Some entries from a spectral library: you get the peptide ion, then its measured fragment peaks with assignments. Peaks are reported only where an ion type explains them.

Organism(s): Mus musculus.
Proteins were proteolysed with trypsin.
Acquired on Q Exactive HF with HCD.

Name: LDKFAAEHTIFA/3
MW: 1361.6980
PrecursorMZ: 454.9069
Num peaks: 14
120.081 100 F immonium
201.123 5 a2
221.102 4 int HT-H2O
229.118 6 b2
237.121 9 y2
239.114 3 int HT
244.129 6 b4-NH3++
338.146 2 int AEH
357.213 2 b3
456.733 13 b8++
498.251 22 b9-H2O++
504.280 6 b4
507.256 10 b9++
775.396 4 b7
Certainty: high

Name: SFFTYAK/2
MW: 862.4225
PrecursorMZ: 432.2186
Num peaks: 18
120.081 65 F immonium
129.103 31 y1-H2O
130.087 20 y1-NH3
136.076 59 Y immonium
147.113 27 y1
200.140 6 y2-H2O
201.124 14 y2-NH3
207.113 100 a2
218.152 13 y2
221.129 4 int FT-CO
231.112 4 int FT-H2O
235.108 9 b2
249.124 6 int FT
265.119 4 int TY
381.212 12 y3
482.262 10 y4
611.313 8 y5-H2O
629.329 17 y5
Certainty: high

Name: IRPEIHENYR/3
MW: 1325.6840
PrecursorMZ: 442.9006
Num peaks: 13
136.076 62 Y immonium
158.092 13 y1-NH3
175.119 100 y1
240.135 25 b4-NH3++
253.166 37 b2-NH3
270.193 21 b2
338.181 18 y2
359.668 54 y5++
452.227 31 y3
468.294 14 a4
496.287 80 b4
581.269 64 y4
609.373 43 b5
Certainty: high

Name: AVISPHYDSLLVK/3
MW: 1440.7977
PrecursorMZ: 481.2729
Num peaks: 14
129.102 54 y1-H2O
130.086 25 y1-NH3
136.076 35 Y immonium
143.118 100 a2
147.113 29 y1
171.113 23 b2
246.181 14 y2
487.769 33 y8++
536.296 28 y9++
559.385 5 y5
674.408 5 y6
713.327 6 int PHYDSL
837.471 19 y7
974.528 7 y8
Certainty: high